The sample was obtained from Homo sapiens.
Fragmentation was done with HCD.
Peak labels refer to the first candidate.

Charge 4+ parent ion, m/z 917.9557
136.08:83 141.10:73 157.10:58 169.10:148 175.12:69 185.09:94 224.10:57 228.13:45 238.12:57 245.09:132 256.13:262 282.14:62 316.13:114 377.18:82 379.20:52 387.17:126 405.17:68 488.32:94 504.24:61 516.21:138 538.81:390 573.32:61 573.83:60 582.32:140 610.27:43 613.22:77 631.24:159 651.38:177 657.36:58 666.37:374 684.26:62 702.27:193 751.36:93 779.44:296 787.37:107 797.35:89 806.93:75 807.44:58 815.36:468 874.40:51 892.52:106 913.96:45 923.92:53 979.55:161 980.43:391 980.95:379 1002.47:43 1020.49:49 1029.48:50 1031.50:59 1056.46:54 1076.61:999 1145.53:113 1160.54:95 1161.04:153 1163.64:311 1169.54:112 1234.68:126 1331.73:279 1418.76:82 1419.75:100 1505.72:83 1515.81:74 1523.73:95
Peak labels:
175.12	y1 +R
488.32	y4 +SIL
651.38	y5 +Y
779.44	y6 +Q
892.52	y7 +I
979.55	y8 +S
1076.61	y9 +P
538.81	y9(2+)
1163.64	y10 +S
582.32	y10(2+)
1234.68	y11 +A
1331.73	y12 +P
666.37	y12(2+)
1418.76	y13 +S
1515.81	y14 +P
245.09	b2 +PM(+15.99)
316.13	b3 +A
387.17	b4 +A
516.21	b5 +E
631.24	b6 +D
702.27	b7 +A
815.36	b8 +L
1056.46	b11 +PSG
1169.54	b24(2+)
573.32	y10-18(2+)
657.36	y12-18(2+)
613.22	b6-18
751.36	b8-64
797.35	b8-18
1160.54	b24-18(2+)
787.37	a8
141.10	internal PA-28
157.10	internal VG
169.10	internal PA
185.09	internal PS
238.12	internal SPA-18
256.13	internal SPA
282.14	internal PPS
379.20	internal PPPS
405.17	internal PSGY
504.24	internal PSGYV
136.08	Imm-Y
1161.04	b24-18(2+) M+1
Plausible peptides: {"PM(+15.99)AAEDALPSGYVSFGHVGGPPPSPASPSIQYSILR": 0.99}
Mods: oxidation on M2
Elemental formula: C165H250N42O51S
Share of listed intensity explained: 78%
Protein match: Reticulon-1 (RTN1, Q16799)
Protein positions: 420-455
Taxon: Homo sapiens
Residues whose order the peaks leave open: P1-M2, P9-G11, Y12-P22, S33-L35